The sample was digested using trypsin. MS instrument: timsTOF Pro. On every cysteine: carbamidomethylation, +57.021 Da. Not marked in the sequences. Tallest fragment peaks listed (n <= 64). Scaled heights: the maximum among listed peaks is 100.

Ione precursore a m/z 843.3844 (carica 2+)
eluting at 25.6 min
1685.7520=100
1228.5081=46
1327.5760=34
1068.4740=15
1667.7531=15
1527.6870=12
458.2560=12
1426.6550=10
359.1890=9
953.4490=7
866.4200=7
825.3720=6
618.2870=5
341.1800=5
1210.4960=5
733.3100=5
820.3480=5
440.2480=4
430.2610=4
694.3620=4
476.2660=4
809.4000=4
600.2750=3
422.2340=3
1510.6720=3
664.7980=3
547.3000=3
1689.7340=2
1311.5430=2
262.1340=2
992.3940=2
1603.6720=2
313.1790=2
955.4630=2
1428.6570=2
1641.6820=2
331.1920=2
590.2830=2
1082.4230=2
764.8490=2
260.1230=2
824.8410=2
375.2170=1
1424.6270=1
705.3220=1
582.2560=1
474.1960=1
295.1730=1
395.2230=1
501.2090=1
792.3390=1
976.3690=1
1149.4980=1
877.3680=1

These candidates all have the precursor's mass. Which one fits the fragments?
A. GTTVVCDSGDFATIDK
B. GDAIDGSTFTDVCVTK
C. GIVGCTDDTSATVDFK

A
Matched b and y fragment ions: 22 for A, 0 for B and 1 for C.

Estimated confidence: 99%
Fragment ions:
mz,ion
262.1340,y2
375.2170,y3
476.2660,y4
547.3000,y5
694.3620,y6
809.4000,y7
866.4200,y8
953.4490,y9
1068.4740,y10
1228.5081,y11
1327.5760,y12
1426.6550,y13
1527.6870,y14
260.1230,b3
359.1890,b4
458.2560,b5
618.2870,b6
733.3100,b7
820.3480,b8
877.3680,b9
992.3940,b10
1210.4960,b12
1311.5430,b13
1424.6270,b14
705.3220,y13-NH3++
1510.6720,y14-NH3
341.1800,b4-H2O
440.2480,b5-H2O
600.2750,b6-H2O
430.2610,a5
1685.7520,p
474.1960,int. VVCD